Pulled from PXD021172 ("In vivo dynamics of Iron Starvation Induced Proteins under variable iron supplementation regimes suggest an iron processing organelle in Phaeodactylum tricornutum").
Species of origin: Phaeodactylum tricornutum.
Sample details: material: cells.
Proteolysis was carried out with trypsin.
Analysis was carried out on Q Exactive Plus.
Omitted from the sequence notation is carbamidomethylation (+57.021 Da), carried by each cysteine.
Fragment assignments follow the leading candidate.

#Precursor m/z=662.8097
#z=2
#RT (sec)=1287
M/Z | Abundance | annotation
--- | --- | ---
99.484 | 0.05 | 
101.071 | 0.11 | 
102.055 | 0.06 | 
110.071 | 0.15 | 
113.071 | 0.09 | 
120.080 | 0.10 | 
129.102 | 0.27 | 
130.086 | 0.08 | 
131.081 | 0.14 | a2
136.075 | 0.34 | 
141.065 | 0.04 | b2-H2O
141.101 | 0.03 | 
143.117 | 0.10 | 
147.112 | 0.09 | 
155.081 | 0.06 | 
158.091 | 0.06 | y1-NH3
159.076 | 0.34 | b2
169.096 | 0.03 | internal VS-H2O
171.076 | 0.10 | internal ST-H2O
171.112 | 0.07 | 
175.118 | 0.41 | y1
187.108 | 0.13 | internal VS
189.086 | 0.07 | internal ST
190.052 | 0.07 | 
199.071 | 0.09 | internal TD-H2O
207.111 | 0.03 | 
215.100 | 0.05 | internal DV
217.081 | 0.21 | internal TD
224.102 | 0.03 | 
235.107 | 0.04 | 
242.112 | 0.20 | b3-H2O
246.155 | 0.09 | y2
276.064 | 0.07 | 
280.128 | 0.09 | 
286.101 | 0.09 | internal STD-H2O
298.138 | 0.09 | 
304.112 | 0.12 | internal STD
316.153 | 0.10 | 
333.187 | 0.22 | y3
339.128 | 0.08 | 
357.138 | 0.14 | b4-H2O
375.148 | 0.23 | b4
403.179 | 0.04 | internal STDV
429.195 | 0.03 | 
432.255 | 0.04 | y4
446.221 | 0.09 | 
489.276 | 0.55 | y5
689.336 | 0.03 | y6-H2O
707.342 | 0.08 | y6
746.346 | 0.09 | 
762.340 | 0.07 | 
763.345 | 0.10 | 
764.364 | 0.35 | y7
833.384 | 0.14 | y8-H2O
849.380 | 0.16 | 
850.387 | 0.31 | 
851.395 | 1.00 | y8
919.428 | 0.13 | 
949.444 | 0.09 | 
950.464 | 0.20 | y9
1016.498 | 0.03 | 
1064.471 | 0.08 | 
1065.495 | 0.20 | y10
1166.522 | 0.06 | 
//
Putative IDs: {"ASTDVSGW[Dioxidation]GVSAR": "90%"}
Modifications: dioxidation on W8
Elemental formula: C54H85N17O22
Share of listed intensity explained: 61%
Bond coverage: 11 of 12
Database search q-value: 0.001
Neutral mass: 1323.605 Da